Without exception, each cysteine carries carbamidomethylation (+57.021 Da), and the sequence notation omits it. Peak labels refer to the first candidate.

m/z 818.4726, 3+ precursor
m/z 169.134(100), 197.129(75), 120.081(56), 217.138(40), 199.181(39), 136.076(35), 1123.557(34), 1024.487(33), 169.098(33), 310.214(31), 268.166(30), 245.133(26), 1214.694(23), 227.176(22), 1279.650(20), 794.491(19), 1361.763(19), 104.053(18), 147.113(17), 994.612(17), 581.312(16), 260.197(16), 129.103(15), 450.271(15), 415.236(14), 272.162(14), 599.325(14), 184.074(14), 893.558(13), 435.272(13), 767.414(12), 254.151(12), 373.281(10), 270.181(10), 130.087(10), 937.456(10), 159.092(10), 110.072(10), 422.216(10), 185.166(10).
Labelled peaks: 104.053 = immonium M, 110.072 = immonium H, 120.081 = immonium F, 129.103 = y1-H2O, 130.087 = y1-NH3, 136.076 = immonium Y, 147.113 = y1, 199.181 = a2, 227.176 = b2, 254.151 = int LGT-H2O, 260.197 = y2, 268.166 = int PAV, 270.181 = int VLG, 272.162 = int LGT, 310.214 = int LPV, 373.281 = y3, 415.236 = int PAVF, 422.216 = int VANH, 599.325 = int PVLGTM, 794.491 = y7, 893.558 = y8, 994.612 = y9, 1214.694 = y11, 1361.763 = y12
Match: ILPVLGTMPAVFGYTVANHVILK
Reliability: high
Modifications: none
Precursor mass error: +1.8 ppm
Explained intensity: 51%
From protein: ThiF domain-containing protein (NCU00605, Q7SI46)
Location: 330-352
Species: Neurospora crassa
Measured neutral mass: 2452.396 Da
Residues the ladder does not order: P3-V11, G13-Y14, A17-V20

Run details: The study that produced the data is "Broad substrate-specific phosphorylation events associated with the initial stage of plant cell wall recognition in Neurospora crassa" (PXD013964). The material is from Neurospora crassa. The sample: strain: FGSC 2489; genotype: wild type; medium: Vogel's salts, pre-grown on 2% sucrose; treatment: cellobiose; dose: 0.5%; time: 2 minute. Digestion of the proteins employed trypsin. The spectra were recorded on Q Exactive.